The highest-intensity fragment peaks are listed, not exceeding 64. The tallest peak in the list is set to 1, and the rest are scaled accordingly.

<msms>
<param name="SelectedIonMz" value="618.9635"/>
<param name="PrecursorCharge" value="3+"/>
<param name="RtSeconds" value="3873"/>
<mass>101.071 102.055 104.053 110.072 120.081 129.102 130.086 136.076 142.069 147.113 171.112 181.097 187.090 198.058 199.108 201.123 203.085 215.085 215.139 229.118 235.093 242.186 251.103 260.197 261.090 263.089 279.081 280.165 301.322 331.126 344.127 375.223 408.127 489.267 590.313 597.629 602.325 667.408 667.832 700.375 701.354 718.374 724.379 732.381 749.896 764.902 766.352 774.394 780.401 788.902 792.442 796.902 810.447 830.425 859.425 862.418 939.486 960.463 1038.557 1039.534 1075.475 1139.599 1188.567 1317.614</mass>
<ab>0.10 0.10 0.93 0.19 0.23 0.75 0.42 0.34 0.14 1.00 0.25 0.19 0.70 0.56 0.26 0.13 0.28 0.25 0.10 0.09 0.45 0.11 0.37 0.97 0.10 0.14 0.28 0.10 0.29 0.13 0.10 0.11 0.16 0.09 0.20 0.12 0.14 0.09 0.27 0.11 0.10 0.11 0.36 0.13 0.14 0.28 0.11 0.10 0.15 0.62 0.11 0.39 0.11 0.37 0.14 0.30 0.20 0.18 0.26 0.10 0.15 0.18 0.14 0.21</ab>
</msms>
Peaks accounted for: {"y1 +K": 147.11, "y2 +L": 260.20, "y3 +D": 375.22, "y4 +N": 489.27, "y5 +T": 590.31, "y6 +Q": 718.37, "y10++": 602.33, "y11++ +M": 667.83, "y12++ +I": 724.38, "y13++ +E": 788.90, "y14++ +M[Oxidation]": 862.42, "b2 +MM[Oxidation]": 279.08, "b3 +E": 408.13, "y1-H2O": 129.10, "y1-NH3": 130.09, "y2-H2O": 242.19, "y6-NH3": 701.35, "y13-NH3++": 780.40, "y14-CH4SO++": 830.43, "b2-CH4SO": 215.09, "b3-CH4SO": 344.13, "prec-CH4SO+++": 597.63, "internal-TND": 331.13, "imm Q": 101.07, "imm E": 102.06, "imm M": 104.05}
Sequences that fit:
* MM[Oxidation]EIMTREVQTNDLK: highly likely
* M[Oxidation]MEIMTREVQTNDLK: less likely
Localization is not certain.
Mods: oxidation on M2 | Molecular formula: C75H131N21O27S3 | Calculated mass: 1853.8685 Da | Mass error: +0.1 ppm | Cleavages seen: 11 of 14 | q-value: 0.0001 | Precursor neutral mass: 1853.869 Da | Order not shown by the fragments: T6-V9

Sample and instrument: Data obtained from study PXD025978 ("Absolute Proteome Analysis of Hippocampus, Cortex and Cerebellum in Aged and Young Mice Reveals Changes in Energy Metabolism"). The sample analysed here came from Mus musculus. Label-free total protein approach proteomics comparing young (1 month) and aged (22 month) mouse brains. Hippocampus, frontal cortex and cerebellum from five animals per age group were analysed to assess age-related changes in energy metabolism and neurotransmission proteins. Experimental condition: strain: C57BL/10J; extract: SDS lysate, MED FASP LysC and trypsin digest. The proteins underwent trypsin digestion. MS2 spectra: HCD, acquired on Q Exactive HF.